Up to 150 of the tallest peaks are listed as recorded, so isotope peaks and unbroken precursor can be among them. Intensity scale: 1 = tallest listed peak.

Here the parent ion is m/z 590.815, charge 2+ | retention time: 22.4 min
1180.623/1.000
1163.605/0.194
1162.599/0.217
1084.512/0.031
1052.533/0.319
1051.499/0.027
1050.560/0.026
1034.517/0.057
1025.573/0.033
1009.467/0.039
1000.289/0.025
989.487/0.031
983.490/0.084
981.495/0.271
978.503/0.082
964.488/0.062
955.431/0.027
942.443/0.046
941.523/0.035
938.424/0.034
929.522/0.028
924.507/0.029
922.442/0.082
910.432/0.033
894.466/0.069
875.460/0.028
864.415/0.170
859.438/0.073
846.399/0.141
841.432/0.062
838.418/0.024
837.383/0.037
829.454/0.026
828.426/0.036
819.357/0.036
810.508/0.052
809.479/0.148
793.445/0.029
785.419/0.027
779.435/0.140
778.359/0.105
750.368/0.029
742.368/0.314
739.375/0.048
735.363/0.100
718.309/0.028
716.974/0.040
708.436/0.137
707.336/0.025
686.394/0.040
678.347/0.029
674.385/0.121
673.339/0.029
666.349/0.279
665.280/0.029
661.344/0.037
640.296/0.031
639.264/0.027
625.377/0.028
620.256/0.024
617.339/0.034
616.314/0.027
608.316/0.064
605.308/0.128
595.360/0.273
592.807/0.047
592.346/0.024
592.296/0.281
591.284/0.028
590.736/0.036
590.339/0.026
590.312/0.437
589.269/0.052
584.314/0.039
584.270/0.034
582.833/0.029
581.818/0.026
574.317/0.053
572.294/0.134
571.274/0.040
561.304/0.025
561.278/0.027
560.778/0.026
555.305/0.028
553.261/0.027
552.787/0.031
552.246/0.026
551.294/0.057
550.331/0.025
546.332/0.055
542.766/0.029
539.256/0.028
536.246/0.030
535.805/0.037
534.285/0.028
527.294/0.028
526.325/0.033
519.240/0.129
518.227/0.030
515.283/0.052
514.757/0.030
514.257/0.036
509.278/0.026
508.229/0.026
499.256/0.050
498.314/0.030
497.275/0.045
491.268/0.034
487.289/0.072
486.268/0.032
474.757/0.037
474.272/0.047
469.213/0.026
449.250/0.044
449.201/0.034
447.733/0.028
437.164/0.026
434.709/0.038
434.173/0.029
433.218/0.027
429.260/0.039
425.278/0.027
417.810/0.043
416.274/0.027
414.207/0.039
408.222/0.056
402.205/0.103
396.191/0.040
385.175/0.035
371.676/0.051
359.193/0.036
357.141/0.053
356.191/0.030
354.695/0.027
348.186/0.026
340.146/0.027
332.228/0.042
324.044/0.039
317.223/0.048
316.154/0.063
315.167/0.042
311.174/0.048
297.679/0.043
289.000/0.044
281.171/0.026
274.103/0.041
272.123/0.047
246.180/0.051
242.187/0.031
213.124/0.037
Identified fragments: 317.223 = y3 +LGK; 666.349 = y6 +GYE; 779.435 = y7 +L; 894.466 = y8 +D; 447.733 = y8^2; 981.495 = y9 +S; 1052.533 = y10 +A; 402.205 = b4; 515.283 = b5 +L; 572.294 = b6 +G; 735.363 = b7 +Y; 864.415 = b8 +E; 1034.517 = b10 +LG; 385.175 = b4-NH3; 497.275 = b5-H2O; 846.399 = b8-H2O; 487.289 = a5; 581.818 = p-H2O^2; 1180.623 = p; 274.103 = int. ASD; 316.154 = int. SDL
Proposed peptide: KASDLGYELGK (high)
Modified residues: none; Formula: C52H85N13O18; Calculated monoisotopic mass: 1179.6136 Da; Intensity explained: 32%; Cleavages seen: 9 of 10; Measured neutral mass: 1179.615 Da; Order not fixed by the main ion series: L9-G10

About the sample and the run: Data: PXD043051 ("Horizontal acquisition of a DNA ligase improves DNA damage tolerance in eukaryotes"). The sample derives from Adineta vaga. Recorded for this sample: material: whole animal soluble protein extract. Protease for the digest: trypsin. Spectra from timsTOF Pro.